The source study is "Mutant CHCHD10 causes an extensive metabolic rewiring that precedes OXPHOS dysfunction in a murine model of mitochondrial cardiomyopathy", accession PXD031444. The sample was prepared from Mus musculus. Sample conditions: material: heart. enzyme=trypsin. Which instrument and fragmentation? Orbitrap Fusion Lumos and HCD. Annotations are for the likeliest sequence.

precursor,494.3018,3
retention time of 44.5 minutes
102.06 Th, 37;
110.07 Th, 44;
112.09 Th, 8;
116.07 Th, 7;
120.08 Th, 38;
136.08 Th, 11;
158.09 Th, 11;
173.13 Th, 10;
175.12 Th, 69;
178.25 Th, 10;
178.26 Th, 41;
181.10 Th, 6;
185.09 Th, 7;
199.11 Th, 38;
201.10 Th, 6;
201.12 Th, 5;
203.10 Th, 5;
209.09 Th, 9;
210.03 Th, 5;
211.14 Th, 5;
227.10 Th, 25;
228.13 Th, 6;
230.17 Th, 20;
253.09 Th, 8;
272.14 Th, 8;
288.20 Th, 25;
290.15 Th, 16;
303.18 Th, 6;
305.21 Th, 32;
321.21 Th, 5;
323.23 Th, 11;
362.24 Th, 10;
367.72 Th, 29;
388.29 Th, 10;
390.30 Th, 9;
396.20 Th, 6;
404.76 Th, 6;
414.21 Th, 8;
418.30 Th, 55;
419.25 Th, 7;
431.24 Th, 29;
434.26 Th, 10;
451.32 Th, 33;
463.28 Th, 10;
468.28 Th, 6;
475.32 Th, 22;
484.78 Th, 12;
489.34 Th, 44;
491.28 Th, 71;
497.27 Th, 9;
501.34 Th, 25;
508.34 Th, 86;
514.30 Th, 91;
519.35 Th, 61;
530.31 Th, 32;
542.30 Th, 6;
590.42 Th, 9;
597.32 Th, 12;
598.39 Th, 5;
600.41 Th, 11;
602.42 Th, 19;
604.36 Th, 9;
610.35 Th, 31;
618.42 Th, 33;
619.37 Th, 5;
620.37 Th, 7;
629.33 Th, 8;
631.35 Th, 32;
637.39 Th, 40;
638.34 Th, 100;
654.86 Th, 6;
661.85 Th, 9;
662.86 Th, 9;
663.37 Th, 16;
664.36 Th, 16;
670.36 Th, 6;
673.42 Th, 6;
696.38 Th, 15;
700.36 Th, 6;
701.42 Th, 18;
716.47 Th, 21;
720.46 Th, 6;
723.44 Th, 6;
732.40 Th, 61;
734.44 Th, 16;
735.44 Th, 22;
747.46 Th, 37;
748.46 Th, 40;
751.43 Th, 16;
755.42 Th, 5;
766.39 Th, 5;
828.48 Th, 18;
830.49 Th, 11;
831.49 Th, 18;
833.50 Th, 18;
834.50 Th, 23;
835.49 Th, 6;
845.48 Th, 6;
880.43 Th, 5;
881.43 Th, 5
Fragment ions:
mz,ion
508.34,y2
519.35,b2
418.30,b1
637.39,y3
102.06,imm. E
747.46,b4
451.32,y1
618.42,b3
305.21,intact tag
367.72,y4²⁺
501.34,b2-H2O
734.44,y4
600.41,b3-H2O
590.42,a3
390.30,a1
619.37,y3-H2O
First choice: [+304.2071]-LTVEPEGK[+304.2071] 99%
Mods: a TMTpro tag on the N-terminus and a TMTpro tag on K8
Molecular formula: C54[13C]14H115N11[15N]4O20
Theoretical neutral mass: 1479.8794 Da
Mass error: +2.8 ppm
Cleavages seen: 7 of 7
Protein's organism: Mus musculus